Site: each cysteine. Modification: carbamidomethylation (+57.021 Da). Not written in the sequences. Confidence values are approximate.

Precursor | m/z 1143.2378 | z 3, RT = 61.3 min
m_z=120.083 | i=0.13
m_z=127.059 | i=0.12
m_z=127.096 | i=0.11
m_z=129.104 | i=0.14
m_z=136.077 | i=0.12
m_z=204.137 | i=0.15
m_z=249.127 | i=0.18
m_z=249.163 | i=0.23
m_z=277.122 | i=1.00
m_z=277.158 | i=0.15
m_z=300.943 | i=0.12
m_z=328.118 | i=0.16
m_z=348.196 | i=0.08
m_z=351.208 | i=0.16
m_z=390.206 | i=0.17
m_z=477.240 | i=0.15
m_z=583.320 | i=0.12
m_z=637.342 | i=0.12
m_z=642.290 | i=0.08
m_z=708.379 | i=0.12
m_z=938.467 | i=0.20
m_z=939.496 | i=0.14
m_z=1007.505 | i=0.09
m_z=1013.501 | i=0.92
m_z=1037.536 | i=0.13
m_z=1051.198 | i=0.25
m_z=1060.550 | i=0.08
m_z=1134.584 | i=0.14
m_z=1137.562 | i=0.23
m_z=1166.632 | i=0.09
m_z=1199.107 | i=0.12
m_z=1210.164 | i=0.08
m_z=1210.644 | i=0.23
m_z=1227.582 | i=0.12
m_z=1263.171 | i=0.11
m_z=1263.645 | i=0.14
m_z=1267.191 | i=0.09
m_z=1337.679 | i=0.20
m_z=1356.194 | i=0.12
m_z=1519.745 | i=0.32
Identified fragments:
imm. F	120.083
y1-H2O	129.104
y2	204.137
a2	249.127
b2	277.122
internal PDD	328.118
y3	351.208
b3	390.206
y11++	583.320
y6	637.342
y7	708.379
y9	938.467
y28+++	1013.501
y10	1037.536
y29+++	1051.198
y22++	1134.584
prec-NH3+++	1137.562
y23++	1199.107
y24++	1263.171
y12-NH3	1263.645
y13	1337.679
y25++	1356.194
y28++	1519.745
Match: FEIPDDWKETATETLNTVGDKVTEAGTQFGK
Estimated confidence: highly likely, 90%
Modified residues: none | Formula: C151H231N37O54 | Matched intensity: 72% | Cleavages seen: 14 of 30 | From protein: Daptomycin-sensing surface protein LiaX (liaX, A0AAW9JQL8) | Protein positions: 201-231 | Residues the ladder does not order: F1-E2, P4-D6, T10-V18, G19-D20, T23-E24, G26-Q28, G30-K31

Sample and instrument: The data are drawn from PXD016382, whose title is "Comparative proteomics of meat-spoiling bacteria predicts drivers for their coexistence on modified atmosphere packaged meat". The sample: material: bacterial cells; medium: meat simulation medium; time: exponential growth phase. Protease: trypsin. Mass spectrometer Q Exactive HF-X, fragmentation HCD.